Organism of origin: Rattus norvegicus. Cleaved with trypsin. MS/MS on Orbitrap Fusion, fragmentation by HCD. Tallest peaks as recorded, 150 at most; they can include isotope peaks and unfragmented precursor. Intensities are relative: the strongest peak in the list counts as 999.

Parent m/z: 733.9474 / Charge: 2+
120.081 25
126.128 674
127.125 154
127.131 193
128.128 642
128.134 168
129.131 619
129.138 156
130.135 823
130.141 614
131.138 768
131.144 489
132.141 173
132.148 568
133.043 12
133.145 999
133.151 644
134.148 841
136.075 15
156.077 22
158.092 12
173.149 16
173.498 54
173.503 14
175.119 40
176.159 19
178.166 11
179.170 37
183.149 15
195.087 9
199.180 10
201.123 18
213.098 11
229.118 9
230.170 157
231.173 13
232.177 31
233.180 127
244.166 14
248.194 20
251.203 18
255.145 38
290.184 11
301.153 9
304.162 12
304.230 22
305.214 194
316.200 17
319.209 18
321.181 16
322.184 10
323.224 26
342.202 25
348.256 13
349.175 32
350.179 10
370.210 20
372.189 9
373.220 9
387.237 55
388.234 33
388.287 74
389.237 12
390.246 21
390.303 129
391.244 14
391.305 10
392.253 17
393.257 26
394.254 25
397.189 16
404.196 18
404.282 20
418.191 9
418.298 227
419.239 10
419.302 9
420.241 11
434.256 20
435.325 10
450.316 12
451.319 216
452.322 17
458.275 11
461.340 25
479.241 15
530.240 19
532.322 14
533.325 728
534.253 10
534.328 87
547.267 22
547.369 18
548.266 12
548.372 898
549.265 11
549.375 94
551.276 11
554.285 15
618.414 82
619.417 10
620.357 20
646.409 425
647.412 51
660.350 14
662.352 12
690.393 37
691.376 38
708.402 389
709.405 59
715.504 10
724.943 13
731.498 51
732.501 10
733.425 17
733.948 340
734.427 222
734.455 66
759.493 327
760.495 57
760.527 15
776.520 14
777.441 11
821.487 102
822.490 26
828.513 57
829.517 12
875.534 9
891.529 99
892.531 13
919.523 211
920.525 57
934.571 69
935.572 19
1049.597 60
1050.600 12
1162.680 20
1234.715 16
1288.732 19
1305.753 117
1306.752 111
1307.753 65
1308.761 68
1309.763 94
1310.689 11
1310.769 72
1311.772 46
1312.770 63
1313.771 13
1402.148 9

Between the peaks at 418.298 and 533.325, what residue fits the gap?
The observed gap, 115.027, agrees with the residue mass of aspartate (D), 115.027.

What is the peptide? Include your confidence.
[TMTpro]-LDIIC[Carbamidomethyl]PK[TMTpro] [very high]

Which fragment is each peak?
- reporter ion, 133.15
- y2, 548.37
- reporter ion, 134.15
- reporter ion, 130.14
- reporter ion, 131.14
- b2, 533.33
- reporter ion, 126.13
- reporter ion, 133.15
- reporter ion, 128.13
- reporter ion, 129.13
- reporter ion, 130.14
- reporter ion, 132.15
- reporter ion, 131.14
- b3, 646.41
- y3, 708.40
- p²⁺, 733.95
- b4, 759.49
- b1, 418.30
- y1, 451.32
- b5, 919.52
- tag ion, 305.21
- reporter ion, 127.13
- reporter ion, 132.14
- reporter ion, 128.13
- reporter ion, 129.14
- reporter ion, 127.13
- a1, 390.30
- y4, 821.49
- a5, 891.53
- y2 13C, 549.38
- b2 13C, 534.33
- a3, 618.41
- y5, 934.57
- p²⁺ 13C, 734.46
- y6, 1049.60
- y3 13C, 709.41
- b5 13C, 920.53
- b4 13C, 760.50
- b3 13C, 647.41
- a4, 731.50
- y3-NH3, 691.38
- y3-H2O, 690.39
- y4 13C, 822.49
- int(DII), 342.20
- y5 13C, 935.57
- int(DI-CO), 201.12
- y1 13C, 452.32
- p-H2O²⁺, 724.94
- a5 13C, 892.53
- imm. C(cam), 133.04
- y6 13C, 1050.60
- a3 13C, 619.42
- a4 13C, 732.50
- a1 13C, 391.31
- int(DI), 229.12
- b1 13C, 419.30

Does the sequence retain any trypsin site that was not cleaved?
No, none.

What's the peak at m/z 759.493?
The peak at m/z 759.493 is the ion b4, which here means the first 4 residues (LDII), charge 1+.

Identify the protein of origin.
Ephrin-B2 (Efnb2, A6IWT6), residues 61 to 67.

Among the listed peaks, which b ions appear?
b1, b2, b3, b4 and b5.